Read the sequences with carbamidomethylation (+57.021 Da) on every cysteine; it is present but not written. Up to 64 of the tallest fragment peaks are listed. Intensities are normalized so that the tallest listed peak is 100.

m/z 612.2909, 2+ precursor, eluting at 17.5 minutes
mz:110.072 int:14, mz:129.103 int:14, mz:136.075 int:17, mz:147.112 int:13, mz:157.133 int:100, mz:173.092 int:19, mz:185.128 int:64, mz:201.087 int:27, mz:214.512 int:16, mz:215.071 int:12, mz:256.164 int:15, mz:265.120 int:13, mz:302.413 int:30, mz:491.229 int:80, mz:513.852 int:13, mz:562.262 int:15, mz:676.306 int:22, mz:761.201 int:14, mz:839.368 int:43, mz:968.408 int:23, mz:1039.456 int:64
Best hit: AIAEYNAPCSK
Match confidence: confident, 99%
Runners-up: none found
Error: +1.7 ppm
Intensity explained: 82%
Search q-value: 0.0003
Protein match: Alpha-2-macroglobulin (A2M, P01023)
Residues: 1459-1469
Organism: Homo sapiens
Observed mass: 1222.567 Da
Termini: one end was not made by the enzyme
Peak labels:
157.133 a2
491.229 y4
1039.456 y9
185.128 b2
839.368 y7
201.087 int AE
968.408 y8
676.306 y6
173.092 int AE-CO
136.075 Y immonium
256.164 b3
562.262 y5
129.103 y1-H2O
147.112 y1

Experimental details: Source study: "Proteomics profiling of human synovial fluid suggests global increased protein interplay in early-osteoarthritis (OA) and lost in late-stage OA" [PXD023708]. Source species: Homo sapiens. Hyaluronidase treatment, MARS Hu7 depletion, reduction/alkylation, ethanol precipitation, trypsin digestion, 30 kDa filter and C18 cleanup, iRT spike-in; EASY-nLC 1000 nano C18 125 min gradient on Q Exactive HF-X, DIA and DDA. Peptides were produced with trypsin as the protease. Spectra were acquired by HCD fragmentation; the instrument was Q Exactive HF-X.